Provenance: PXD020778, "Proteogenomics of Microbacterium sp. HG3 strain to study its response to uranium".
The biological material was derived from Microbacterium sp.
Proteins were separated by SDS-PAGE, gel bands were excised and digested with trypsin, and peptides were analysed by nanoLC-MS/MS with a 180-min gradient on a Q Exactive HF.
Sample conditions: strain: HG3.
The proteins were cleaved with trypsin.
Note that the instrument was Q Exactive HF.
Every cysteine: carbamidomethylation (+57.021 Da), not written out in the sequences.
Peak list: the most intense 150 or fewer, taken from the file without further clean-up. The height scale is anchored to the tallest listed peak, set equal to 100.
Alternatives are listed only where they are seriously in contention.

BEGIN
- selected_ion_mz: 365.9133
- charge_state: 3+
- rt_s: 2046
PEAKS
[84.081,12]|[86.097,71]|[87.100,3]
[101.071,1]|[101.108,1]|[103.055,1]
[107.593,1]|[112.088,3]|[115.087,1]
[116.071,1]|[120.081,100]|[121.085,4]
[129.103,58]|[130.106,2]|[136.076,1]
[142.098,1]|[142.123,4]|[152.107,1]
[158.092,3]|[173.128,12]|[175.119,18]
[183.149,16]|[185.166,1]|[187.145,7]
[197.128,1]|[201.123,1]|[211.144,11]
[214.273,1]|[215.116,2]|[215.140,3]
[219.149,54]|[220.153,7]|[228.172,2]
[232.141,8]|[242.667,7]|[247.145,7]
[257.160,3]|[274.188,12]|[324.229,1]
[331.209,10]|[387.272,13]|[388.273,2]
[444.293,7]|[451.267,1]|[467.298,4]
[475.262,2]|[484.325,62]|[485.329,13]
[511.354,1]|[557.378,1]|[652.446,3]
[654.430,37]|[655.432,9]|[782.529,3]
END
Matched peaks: 175.12 -> y(1) +R, 232.14 -> y(2) +G, 331.21 -> y(3) +V, 444.29 -> y(4) +L, 557.38 -> y(5) +I, 654.43 -> y(6) +P, 782.53 -> y(7) +K, 215.14 -> b(2) +IT, 652.45 -> b(6), 158.09 -> y(1)-NH3, 215.12 -> y(2)-NH3, 197.13 -> b(2)-H2O, 187.15 -> a(2), 324.23 -> int(PIL), 84.08 -> immonium K-NH3, 86.10 -> immonium L/I, 101.11 -> immonium K, 112.09 -> immonium R-NH3, 87.10 -> immonium L/I isotope, 655.43 -> y(6) isotope
Top hit: ITVKPILVGR - 99%
Mods: none | Formula: C51H94N14O12 | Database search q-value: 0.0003